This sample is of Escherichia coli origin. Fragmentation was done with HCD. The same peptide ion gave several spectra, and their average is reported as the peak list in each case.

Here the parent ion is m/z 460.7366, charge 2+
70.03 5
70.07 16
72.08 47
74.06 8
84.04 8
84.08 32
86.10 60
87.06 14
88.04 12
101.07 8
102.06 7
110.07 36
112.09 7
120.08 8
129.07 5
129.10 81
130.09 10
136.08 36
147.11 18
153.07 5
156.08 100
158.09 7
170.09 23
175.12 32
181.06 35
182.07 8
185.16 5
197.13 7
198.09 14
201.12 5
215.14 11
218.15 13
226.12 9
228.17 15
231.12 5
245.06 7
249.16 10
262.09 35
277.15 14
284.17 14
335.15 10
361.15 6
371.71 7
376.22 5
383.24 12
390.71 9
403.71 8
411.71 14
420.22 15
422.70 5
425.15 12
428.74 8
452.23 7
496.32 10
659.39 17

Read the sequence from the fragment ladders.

With a charge of 2+, the precursor at m/z 460.7366 amounts to 919.459 Da as a neutral molecule.

y ions read from the C-terminal end; the starting point is water plus a proton (19.018):
y1 156.08: +137.06 = H
y2 284.17: +128.09 = K
y3 383.24: +99.07 = V
y4 496.32: +113.08 = L/I
y5 659.39: +163.07 = Y
Subtract the last y ion from the whole peptide (MH+): 261.08 = a gap (could be M(+15.99) + N, in either order)

b ladder, read from the N-terminal end, beginning with a proton (1.007):
b2 262.09: +261.08 = a gap (could be M(+15.99) + N, in either order)
b3 425.15: +163.06 = Y

Together the steps give [gap 261.08]YLVKH, with each open stretch written as its mass. Leu and Ile weigh the same, so both are written L.

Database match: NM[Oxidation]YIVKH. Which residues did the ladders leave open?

261.08 = NM[Oxidation] (calculated 261.078)
Peptide mass: 919.459 Da (calculated).

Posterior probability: 0.99
What each peak is: 72.08 imm(V) | 84.08 imm(K-NH3) | 86.10 imm(L/I) | 87.06 a1 | 110.07 imm(H) | 136.08 imm(Y) | 156.08 y1 | 198.09 b2-CH4SO | 228.17 internal VK | 245.06 b2-NH3 | 249.16 internal YI-CO | 262.09 b2 | 277.15 internal YI | 284.17 y2 | 361.15 b3-CH4SO | 371.71 y6-CH4SO 2+ | 376.22 internal YIV | 383.24 y3 | 403.71 y6 2+ | 425.15 b3 | 428.74 precursor-CH4SO 2+ | 452.23 precursor-NH3 2+ | 496.32 y4 | 659.39 y5